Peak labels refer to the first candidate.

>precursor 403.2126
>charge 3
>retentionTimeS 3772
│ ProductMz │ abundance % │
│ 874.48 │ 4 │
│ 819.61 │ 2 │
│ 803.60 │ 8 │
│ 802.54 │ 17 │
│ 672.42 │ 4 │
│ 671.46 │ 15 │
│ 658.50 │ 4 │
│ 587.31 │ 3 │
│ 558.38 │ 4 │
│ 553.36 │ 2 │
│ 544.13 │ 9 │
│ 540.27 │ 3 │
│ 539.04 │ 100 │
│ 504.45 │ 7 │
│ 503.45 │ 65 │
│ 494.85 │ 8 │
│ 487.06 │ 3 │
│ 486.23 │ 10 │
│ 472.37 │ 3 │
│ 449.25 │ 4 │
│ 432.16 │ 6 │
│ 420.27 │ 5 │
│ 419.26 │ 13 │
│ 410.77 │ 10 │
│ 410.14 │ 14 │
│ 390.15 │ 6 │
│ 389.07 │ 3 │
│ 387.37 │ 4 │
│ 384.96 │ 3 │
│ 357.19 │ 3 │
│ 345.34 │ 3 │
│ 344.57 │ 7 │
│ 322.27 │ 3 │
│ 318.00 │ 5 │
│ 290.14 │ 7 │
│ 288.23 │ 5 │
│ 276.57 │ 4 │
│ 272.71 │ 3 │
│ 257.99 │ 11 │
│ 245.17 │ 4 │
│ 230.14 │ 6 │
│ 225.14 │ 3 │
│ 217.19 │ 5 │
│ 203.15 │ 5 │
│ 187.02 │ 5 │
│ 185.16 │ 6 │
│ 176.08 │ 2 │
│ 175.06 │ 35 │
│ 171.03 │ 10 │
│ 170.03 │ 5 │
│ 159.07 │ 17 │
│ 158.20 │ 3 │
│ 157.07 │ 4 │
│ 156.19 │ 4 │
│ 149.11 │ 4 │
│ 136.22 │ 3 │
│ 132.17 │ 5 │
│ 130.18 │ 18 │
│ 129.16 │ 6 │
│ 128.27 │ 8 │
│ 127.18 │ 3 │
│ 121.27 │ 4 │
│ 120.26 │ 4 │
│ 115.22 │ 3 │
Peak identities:
322.27  y2
419.26  y3
288.23  y4^2
819.61  y6
410.14  y6^2
503.45  y7^2
539.04  y8^2
203.15  b2
389.07  b3
671.46  y5-NH3
175.06  y1 or a2
159.07  imm W
420.27  y3 isotope
672.42  y5-NH3 isotope
Hits:
- MAWMLRPFR, confident
Elemental formula: C56H86N16O10S2; Intensity explained: 51%; Organism: Methylorubrum extorquens; Neutral mass: 1206.616 Da

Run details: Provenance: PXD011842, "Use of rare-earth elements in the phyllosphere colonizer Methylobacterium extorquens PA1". Species: Methylorubrum extorquens PA1. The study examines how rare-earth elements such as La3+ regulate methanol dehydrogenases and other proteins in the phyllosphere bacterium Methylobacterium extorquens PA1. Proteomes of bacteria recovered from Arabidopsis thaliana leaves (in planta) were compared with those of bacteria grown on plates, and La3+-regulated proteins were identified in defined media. Conditions of this sample: strain: PA1; material: bacterial cells. Proteolytic enzyme: trypsin. Fragmentation: HCD; instrument: Orbitrap Fusion. Fragment masses are of low resolution, good to about 0.5 m/z.